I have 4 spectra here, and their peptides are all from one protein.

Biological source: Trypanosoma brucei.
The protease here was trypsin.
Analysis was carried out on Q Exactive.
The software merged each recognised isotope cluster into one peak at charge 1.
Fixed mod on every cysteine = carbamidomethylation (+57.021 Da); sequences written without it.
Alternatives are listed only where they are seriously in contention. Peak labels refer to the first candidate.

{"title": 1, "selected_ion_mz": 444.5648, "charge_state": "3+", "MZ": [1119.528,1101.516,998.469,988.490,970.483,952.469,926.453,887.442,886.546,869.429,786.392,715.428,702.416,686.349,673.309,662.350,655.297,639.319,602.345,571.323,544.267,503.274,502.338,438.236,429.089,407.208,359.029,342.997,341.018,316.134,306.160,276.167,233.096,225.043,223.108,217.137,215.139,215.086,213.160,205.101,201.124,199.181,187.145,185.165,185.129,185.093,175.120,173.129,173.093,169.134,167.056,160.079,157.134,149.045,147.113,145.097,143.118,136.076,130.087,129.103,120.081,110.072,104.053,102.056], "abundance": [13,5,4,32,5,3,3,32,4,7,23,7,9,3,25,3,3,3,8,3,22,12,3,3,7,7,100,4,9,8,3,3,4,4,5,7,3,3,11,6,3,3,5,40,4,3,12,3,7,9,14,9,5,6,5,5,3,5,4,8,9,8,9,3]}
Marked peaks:
ion	m/z
a2	185.165
y8	988.490
y7	887.442
y5	673.309
y6	786.392
y4	544.267
y9	1119.528
y1	175.120
b2	213.160
M immonium	104.053
H immonium	110.072
y7-H2O	869.429
y3	407.208
internal-MT-CO	205.101
y8-H2O	970.483
y9-H2O	1101.516
internal-TL-CO	187.145
internal-MT	233.096
internal-MT-H2O	215.086
y5-H2O	655.297
internal-TL	215.139
E immonium	102.056
y2	306.160
Best match: VLMTTLEHTMR
Confidence in the match: confident, 99%

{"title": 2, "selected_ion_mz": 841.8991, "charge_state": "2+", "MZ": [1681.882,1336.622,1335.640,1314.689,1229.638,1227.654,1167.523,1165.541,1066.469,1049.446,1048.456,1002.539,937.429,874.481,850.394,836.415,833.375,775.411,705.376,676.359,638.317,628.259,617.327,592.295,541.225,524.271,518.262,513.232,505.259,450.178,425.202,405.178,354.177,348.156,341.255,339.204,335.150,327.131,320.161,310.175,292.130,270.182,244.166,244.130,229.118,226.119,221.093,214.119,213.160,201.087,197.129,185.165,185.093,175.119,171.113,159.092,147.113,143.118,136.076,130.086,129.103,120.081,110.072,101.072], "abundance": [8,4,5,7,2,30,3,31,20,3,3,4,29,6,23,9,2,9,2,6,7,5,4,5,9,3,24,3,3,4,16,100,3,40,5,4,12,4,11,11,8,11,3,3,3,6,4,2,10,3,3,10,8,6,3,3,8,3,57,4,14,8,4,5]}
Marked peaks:
ion	m/z
b4	405.178
Y immonium	136.076
b3	348.156
y10	1165.541
y8	937.429
b5	518.262
y7	850.394
y9	1066.469
y3	425.202
y1-H2O	129.103
a3	320.161
internal-GIV	270.182
y2	310.175
internal-IV-CO	185.165
internal-IV	213.160
internal-PDNVD	541.225
b2	185.093
internal-AYG	292.130
y1	147.113
y5	638.317
y12	1335.640
y1-NH3	130.086
internal-YG	221.093
b6	617.327
internal-PDN	327.131
internal-GI-CO	143.118
internal-VE	229.118
y9-NH3	1049.446
y4	524.271
y9-H2O	1048.456
internal-GI	171.113
precursor-NH3^2+	833.375
internal-NV	214.119
Best match: (+42.01)-AAYGIVESPDNVDYK
Confidence in the match: confident, 99%

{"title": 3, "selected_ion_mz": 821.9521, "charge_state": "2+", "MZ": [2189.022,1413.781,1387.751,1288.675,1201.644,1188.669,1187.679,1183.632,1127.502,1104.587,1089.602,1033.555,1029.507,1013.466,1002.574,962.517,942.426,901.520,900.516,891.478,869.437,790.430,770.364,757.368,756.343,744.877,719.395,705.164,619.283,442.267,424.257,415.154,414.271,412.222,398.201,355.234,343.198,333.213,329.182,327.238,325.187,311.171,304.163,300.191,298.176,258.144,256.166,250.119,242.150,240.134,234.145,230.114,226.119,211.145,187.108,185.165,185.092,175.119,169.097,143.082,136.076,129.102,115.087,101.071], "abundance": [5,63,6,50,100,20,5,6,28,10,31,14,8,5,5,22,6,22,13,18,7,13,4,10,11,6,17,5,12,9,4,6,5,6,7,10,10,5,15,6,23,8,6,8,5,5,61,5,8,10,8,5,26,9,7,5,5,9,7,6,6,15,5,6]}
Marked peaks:
ion	m/z
y13	1201.644
b3	256.166
y14	1288.675
y10	962.517
y9	891.478
y7	719.395
y1-H2O	129.102
y11	1033.555
y8	790.430
internal-PAA	240.134
y12	1104.587
b4	355.234
b5	442.267
internal-IVS	300.191
y2	234.145
internal-PAAA	311.171
internal-PA	169.097
internal-VS	187.108
a4	327.238
b2	143.082
y13-H2O	1183.632
internal-PAAAT	412.222
y15	1387.751
y3	333.213
a2	115.087
internal-SP	185.092
y4-H2O	414.271
internal-TAG	230.114
b5-H2O	424.257
Best match: AAIVSPAAATAGTEVVSK
Confidence in the match: confident, 99%

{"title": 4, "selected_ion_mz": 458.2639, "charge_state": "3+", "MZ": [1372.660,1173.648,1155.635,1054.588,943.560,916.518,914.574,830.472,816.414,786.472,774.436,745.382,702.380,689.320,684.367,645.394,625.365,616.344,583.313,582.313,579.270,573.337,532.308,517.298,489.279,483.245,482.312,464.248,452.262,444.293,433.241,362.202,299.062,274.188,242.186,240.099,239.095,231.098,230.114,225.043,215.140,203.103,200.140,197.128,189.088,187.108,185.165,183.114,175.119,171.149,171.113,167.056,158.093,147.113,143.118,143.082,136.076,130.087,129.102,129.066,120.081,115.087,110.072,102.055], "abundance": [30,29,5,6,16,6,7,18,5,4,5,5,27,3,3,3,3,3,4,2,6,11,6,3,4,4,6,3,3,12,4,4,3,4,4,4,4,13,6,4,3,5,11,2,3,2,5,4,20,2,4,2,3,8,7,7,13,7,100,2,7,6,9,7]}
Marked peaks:
ion	m/z
y10	1173.648
y6	702.380
y1	175.119
y7	830.472
y8	943.560
y4	444.293
y5	573.337
b2	200.140
E immonium	102.055
y9-H2O	1054.588
y10-H2O	1155.635
y2	274.188
b2-NH3	183.114
y6-H2O	684.367
y1-NH3	158.093
precursor-H2O^3+	452.262
Best match: AKTELKEEGIVR
Confidence in the match: confident, 99%

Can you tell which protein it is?
Elongation initiation factor 2 alpha subunit, putative (Tb03.27C5.290, Q57ZM2).

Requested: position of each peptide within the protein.
AAYGIVESPDNVDYK (2-16), AAIVSPAAATAGTEVVSK (72-89), VLMTTLEHTMR (289-299), AKTELKEEGIVR (356-367).

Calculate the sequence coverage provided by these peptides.
The covered part amounts to 56 of 418 residues (13%).